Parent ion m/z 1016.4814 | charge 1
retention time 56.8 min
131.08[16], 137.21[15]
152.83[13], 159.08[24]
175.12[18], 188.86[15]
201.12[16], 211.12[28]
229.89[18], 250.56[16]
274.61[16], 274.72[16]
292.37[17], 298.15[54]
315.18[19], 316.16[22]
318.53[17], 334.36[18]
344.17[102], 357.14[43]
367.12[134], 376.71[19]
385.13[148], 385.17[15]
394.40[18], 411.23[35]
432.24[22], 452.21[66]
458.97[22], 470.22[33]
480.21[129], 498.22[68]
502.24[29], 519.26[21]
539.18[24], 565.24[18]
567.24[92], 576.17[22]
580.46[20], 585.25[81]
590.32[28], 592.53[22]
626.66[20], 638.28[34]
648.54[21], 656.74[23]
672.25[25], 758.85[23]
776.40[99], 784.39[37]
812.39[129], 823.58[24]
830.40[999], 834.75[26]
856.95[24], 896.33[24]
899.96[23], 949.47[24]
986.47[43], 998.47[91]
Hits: {"[-17.0265]-QEGSLSARW": "high, 99%"}
Elemental formula: C44H65N13O15 | Error: +1.8 ppm | Share of listed intensity explained: 37% | Backbone bonds with an ion: 5 of 8 | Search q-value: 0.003 | Precursor neutral mass: 1015.474 Da
Labelled peaks:
- b4, 385.13
- b4-H2O, 367.12
- b5-H2O, 480.21
- b8, 812.39
- y7, 776.40
- b6-H2O, 567.24
- parent-H2O, 998.47
- b6, 585.25
- b5, 498.22
- a4, 357.14
- a8, 784.39
- b7-H2O, 638.28
- a5, 470.22
- y4-NH3, 502.24
- y3, 432.24
- y4, 519.26
- int(SAR), 315.18

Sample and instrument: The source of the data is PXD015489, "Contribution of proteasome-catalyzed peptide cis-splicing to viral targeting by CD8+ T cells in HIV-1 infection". Organism of origin: Homo sapiens. The study asks whether proteasome-catalyzed peptide cis-splicing generates HLA class I-bound HIV-1 epitopes on infected cells. HLA-I peptides were immunoprecipitated from HIV-1-infected and uninfected human cell lines (C8166 T cells and CD4.221 single HLA allele transfectants) and sequenced de novo by LC-MS/MS to find spliced viral peptides. Conditions of this sample: strain: C8166; material: T cell line cells; treatment: HIV-1 IIIB infection; extract: HLA class I-bound peptides (W6/32 immunoprecipitation). The peptides under study were measured in the absence of a protease digestion step. Source instrument: Orbitrap Fusion Lumos.